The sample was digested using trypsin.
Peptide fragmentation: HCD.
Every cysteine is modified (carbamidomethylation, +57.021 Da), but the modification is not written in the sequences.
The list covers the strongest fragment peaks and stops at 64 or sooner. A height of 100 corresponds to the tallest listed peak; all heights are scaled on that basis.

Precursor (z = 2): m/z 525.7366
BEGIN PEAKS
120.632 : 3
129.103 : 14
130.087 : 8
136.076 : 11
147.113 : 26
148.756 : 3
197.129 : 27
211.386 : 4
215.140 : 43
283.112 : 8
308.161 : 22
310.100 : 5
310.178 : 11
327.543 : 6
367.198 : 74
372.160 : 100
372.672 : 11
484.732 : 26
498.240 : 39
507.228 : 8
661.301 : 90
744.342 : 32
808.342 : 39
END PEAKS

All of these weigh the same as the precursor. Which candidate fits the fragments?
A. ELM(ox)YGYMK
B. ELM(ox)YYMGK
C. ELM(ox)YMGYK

Final answer: C, ELM(ox)YMGYK.

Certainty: 99%
Peaks accounted for: y1-H2O 129.103; y1-NH3 130.087; imm Y 136.076; y1 147.113; a2 215.140; y2 310.178; y3 367.198; b3-H2O 372.160; y4 498.240; y5 661.301; y6-CH4SO 744.342; y6 808.342